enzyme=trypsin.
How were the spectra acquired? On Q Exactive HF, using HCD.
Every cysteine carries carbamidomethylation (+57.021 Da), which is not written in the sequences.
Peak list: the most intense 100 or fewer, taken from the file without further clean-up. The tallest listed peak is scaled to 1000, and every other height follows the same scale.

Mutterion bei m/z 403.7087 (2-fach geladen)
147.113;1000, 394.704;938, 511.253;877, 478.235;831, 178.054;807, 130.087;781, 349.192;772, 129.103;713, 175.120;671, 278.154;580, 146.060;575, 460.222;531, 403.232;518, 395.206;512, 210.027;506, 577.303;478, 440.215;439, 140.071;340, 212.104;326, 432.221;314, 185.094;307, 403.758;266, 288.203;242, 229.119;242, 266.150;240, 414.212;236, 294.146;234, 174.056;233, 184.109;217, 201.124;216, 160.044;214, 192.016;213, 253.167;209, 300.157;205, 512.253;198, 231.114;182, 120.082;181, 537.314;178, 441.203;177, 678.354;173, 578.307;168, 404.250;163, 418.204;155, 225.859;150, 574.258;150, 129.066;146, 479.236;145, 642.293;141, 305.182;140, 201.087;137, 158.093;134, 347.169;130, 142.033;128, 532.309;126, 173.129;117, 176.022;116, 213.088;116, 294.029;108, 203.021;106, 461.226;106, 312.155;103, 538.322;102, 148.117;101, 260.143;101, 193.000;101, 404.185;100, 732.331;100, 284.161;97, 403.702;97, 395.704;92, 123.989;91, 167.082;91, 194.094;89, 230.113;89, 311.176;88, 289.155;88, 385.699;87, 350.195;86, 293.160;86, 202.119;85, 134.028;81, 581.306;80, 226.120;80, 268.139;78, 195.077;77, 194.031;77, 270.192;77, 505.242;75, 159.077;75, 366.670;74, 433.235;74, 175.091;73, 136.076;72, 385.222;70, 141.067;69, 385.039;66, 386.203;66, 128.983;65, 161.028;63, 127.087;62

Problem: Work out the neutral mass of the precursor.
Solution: 805.403 Da, calculated as (m/z − 1.00728) × 2.

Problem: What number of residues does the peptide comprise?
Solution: The peptide has 7 residues.

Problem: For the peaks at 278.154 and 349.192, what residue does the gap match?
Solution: The gap equals 71.038 and corresponds to alanine (A), which has a residue mass of 71.037.

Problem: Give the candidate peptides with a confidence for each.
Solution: QTVEAMK (prob. 0.99)

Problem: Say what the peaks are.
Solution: 129.103 y1-H2O, 130.087 y1-NH3, 147.113 y1, 148.117 y1 iso1, 173.129 internal TV-CO, 201.087 internal EA, 201.124 internal TV, 202.119 a2, 212.104 b2-H2O, 213.088 b2-NH3, 229.119 internal VE, 230.113 b2, 260.143 y2-H2O, 278.154 y2, 289.155 y5++, 300.157 internal VEA, 311.176 b3-H2O, 312.155 b3-NH3, 349.192 y3, 350.195 y3 iso1, 394.704 parent-H2O++, 395.206 parent-H2O++ iso1, 395.704 parent-H2O++ iso2, 440.215 b4-H2O, 441.203 b4-NH3, 460.222 y4-H2O, 461.226 y4-H2O iso1, 478.235 y4, 479.236 y4 iso1, 511.253 b5-H2O, 512.253 b5-H2O iso1, 577.303 y5, 578.307 y5 iso1, 642.293 b6-H2O, 678.354 y6

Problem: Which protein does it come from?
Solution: Inter-alpha-trypsin inhibitor heavy chain H2 (ITIH2, P19823), residues 328 to 334.

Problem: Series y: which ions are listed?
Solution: y1, y2, y3, y4, y5 and y6.